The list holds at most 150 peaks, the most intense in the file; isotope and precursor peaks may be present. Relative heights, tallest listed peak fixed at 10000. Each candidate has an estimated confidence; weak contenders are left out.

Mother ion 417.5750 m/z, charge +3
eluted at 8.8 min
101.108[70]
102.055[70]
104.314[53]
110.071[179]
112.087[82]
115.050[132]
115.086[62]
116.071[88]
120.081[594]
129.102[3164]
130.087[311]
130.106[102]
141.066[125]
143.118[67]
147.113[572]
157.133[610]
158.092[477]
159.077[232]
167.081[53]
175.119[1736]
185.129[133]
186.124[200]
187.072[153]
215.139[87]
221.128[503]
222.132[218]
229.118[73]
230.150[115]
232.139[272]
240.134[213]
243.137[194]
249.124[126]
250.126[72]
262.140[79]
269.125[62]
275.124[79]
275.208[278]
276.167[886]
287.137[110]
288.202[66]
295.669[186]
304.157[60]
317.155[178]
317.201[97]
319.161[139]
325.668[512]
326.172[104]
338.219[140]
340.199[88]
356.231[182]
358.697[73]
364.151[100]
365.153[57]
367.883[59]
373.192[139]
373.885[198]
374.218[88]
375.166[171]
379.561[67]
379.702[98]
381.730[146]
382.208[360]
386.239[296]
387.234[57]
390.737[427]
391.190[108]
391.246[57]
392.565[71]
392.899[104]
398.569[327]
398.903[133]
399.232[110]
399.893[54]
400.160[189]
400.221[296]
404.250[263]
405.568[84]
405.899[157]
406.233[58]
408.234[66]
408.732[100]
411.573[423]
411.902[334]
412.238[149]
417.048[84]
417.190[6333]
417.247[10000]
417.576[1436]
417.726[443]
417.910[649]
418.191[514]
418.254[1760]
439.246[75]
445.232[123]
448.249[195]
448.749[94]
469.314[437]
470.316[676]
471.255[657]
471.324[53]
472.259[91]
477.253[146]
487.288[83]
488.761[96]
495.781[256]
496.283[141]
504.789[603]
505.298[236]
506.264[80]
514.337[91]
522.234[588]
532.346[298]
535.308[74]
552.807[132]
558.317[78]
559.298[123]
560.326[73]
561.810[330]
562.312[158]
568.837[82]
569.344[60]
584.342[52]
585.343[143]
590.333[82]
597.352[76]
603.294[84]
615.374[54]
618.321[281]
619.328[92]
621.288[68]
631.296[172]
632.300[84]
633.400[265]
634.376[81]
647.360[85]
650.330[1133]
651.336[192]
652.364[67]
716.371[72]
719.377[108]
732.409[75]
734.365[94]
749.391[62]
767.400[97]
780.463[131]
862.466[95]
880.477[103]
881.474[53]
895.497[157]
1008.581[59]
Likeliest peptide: GGKLDFTKEKK - 99%
Modifications: none
Monoisotopic mass: 1249.7030 Da
Explained intensity: 29%
Protein: Chaperone protein ClpB (clpB, B2UQD4)
Measured neutral mass: 1249.703 Da
Matched peaks:
ion	m/z
imm. K	101.11
imm. E	102.06
b2	115.05
imm. F	120.08
y1-18	129.10
y1-17	130.09
y1-18 iso1	130.11
y1	147.11
y2	275.21
y5^2	317.20
b4-18	338.22
b4	356.23
internal DFT	364.15
y9^3	379.56
y6-18^2	381.73
y3-18	386.24
y6^2	390.74
y10^3	398.57
y10^3 iso1	398.90
y3	404.25
precursor-18^3	411.57
precursor-17^3	411.90
precursor-17^3 iso1	412.24
precursor^3	417.58
precursor^3 iso1	417.91
y7-18^2	439.25
y7^2	448.25
y7^2 iso1	448.75
b5	471.26
b5 iso1	472.26
internal TKEK	487.29
b9^2	488.76
y8-18^2	495.78
y8-18^2 iso1	496.28
y8^2	504.79
internal FTKE	506.26
y4-18	514.34
y4	532.35
b10^2	552.81
y9-17^2	560.33
y9^2	568.84
y9^2 iso1	569.34
a6	590.33
y10^2	597.35
y5-18	615.37
b6	618.32
b6 iso1	619.33
y5	633.40
b7	719.38
y6	780.46
y7	895.50
y8	1008.58

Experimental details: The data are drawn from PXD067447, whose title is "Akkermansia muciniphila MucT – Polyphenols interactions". Material from Akkermansia muciniphila ATCC BAA-835 was analysed. Sample details: strain: MucT (ATCC BAA-835); material: cells; medium: basal medium; treatment: vehicle control; time: 12 h. Protease for the digest: trypsin. The spectra come from Orbitrap Exploris 480, and fragmentation was by HCD.